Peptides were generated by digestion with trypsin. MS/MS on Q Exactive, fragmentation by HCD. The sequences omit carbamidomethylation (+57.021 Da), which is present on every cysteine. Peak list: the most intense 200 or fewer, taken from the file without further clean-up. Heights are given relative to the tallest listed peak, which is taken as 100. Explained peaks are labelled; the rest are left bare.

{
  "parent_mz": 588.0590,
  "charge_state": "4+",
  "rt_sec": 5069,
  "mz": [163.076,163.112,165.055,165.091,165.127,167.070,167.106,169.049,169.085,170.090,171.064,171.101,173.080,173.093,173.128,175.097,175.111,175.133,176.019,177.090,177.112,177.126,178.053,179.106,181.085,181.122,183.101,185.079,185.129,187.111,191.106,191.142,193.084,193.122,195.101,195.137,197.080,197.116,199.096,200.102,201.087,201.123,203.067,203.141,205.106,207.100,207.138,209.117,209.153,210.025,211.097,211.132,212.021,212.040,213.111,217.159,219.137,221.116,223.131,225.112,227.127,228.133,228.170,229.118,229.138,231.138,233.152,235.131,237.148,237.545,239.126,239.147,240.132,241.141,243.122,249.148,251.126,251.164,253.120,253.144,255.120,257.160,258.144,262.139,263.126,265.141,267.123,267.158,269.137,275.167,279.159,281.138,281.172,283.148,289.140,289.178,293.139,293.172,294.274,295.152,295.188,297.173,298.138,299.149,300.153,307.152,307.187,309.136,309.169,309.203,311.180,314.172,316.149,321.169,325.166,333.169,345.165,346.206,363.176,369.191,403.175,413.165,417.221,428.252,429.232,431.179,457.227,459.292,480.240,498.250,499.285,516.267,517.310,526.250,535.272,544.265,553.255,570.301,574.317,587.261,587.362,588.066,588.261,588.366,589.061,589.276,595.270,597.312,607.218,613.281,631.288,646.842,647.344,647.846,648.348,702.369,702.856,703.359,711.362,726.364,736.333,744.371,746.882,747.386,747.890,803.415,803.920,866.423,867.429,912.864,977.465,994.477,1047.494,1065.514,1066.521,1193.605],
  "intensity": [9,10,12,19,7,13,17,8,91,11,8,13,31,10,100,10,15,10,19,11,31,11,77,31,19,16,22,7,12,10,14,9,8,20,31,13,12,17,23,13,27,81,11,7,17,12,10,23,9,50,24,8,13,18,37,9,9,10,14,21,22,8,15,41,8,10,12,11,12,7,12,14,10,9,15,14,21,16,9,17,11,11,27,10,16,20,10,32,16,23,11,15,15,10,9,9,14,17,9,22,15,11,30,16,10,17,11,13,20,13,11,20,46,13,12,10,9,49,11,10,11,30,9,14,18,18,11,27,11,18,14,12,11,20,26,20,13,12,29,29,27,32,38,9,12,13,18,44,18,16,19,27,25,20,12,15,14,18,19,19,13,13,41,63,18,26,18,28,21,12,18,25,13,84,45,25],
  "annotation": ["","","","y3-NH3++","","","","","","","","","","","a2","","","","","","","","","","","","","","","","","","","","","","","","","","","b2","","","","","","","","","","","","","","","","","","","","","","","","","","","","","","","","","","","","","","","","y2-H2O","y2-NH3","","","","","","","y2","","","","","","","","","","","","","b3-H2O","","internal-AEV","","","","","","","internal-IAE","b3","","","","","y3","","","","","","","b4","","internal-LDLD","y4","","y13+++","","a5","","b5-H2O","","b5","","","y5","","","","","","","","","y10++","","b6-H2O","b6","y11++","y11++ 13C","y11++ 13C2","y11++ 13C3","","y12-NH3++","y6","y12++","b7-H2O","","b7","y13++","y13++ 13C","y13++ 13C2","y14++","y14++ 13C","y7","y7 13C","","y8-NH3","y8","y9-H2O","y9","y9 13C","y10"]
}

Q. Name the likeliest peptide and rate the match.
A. SLDLDSIIAEVKAQYEDIAQK
Confidence in the match: very high, 99%